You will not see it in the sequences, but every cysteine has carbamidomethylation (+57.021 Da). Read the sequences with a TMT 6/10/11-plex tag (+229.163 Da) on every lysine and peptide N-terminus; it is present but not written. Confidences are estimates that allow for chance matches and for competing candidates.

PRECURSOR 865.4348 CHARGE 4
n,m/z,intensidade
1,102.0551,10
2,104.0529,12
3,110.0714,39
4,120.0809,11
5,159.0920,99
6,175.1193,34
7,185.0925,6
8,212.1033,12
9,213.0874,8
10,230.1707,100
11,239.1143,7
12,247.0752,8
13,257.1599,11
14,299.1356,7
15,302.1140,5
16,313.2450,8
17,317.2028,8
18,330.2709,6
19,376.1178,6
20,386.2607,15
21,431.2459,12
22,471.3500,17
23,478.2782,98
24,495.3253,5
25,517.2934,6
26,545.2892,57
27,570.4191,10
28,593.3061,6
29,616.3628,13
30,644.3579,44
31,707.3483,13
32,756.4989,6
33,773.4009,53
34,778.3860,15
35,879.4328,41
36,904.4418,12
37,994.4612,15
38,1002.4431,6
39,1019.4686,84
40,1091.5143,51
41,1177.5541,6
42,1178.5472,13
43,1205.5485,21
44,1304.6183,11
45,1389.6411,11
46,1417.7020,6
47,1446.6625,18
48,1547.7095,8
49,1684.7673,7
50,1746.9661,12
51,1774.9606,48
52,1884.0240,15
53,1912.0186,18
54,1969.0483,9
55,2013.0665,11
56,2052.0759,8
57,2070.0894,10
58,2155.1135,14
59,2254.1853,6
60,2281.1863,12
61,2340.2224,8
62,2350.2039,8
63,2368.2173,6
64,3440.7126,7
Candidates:
1. SNNVEMDWVLKHTGPNSPDTANDGFVR	almost certain
Elemental formula: C144[13C]8H234N40[15N]2O48S; Intensity explained: 97%; Bond coverage: 23 of 26; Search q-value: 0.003; Protein match: Heterogeneous nuclear ribonucleoprotein H (HNRNPH1, P31943); Position in protein: 88-114; Protein's organism: Homo sapiens
Identified fragments:
| m/z | ion |
|---|---|
| 102.0551 | immonium E |
| 104.0529 | immonium M |
| 110.0714 | immonium H |
| 120.0809 | immonium F |
| 159.0920 | immonium W |
| 175.1193 | y1 |
| 185.0925 | int(SP) |
| 212.1033 | int(PN) |
| 213.0874 | int(PD) |
| 230.1707 | cleaved tag |
| 239.1143 | int(HT) |
| 247.0752 | int(MD) |
| 257.1599 | y2-NH3 |
| 299.1356 | int(PNS) |
| 302.1140 | int(DW) |
| 317.2028 | b1 |
| 376.1178 | int(EMD) |
| 431.2459 | b2 |
| 471.3500 | int(LK) |
| 478.2782 | y4 |
| 495.3253 | int(KH) |
| 517.2934 | a3 |
| 545.2892 | b3 |
| 570.4191 | int(VLK) |
| 593.3061 | y5 |
| 616.3628 | a4 |
| 644.3579 | b4 |
| 707.3483 | y6 |
| 756.4989 | int(WVLK) |
| 773.4009 | b5 |
| 778.3860 | y7 |
| 879.4328 | y8 |
| 904.4418 | b6 |
| 994.4612 | y9 |
| 1002.4431 | b7-NH3 |
| 1019.4686 | b7 |
| 1091.5143 | y10 |
| 1177.5541 | a8 |
| 1178.5472 | y11 |
| 1205.5485 | b8 |
| 1304.6183 | b9 |
| 1389.6411 | y13 |
| 1417.7020 | b10 |
| 1446.6625 | y14 |
| 1547.7095 | y15 |
| 1684.7673 | y16 |
| 1746.9661 | a11 |
| 1774.9606 | b11 |
| 1884.0240 | a12 |
| 1912.0186 | b12 |
| 2013.0665 | b13 |
| 2052.0759 | b14-H2O |
| 2070.0894 | b14 |
| 2155.1135 | y18 |
| 2254.1853 | y19 |
| 2281.1863 | b16 |
| 2340.2224 | a17 |
| 2350.2039 | b17-H2O |
| 2368.2173 | b17 |

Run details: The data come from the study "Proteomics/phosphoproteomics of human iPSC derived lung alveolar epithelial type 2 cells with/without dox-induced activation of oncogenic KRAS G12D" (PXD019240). Species: Homo sapiens. Sample details: strain: iPSC line with NKX2-1 GFP and SFTPC tdTomato reporters; material: iPSC-derived alveolar epithelial type 2 cells; genotype: doxycycline-inducible KRAS G12D in AAVS1; extract: whole proteome; tmt mix: doxycycline vs vehicle. The enzyme used for digestion was trypsin. The peptides were measured on Q Exactive HF-X. Fragment peaks have been charge-reduced to 1+ wherever their charge could be determined.